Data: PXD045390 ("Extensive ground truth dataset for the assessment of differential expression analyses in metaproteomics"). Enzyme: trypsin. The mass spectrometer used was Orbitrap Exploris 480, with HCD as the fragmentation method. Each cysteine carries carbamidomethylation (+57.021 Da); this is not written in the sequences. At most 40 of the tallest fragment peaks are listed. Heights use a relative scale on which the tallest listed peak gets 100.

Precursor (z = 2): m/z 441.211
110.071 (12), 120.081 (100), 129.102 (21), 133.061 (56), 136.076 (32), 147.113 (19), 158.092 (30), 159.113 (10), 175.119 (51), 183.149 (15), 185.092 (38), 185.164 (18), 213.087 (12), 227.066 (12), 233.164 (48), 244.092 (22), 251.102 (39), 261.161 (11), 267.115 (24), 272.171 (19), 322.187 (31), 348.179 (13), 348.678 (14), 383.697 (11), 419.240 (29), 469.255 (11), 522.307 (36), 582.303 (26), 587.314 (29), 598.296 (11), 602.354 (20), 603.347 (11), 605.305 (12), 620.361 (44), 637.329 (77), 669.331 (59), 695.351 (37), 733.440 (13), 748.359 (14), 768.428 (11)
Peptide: DPSYFPR [0.99]
Mods: none | Chemical formula: C41H56N10O12 | Explained intensity: 37% | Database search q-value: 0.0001 | Observed mass: 880.407 Da | Order not fixed by the main ion series: none
Peaks accounted for: 120.08: Imm-F | 136.08: Imm-Y | 158.09: y1-NH3 | 175.12: y1 | 185.09: a2 | 213.09: b2 | 272.17: y2 | 383.70: y6 2+ | 419.24: y3 | 582.30: y4 | 669.33: y5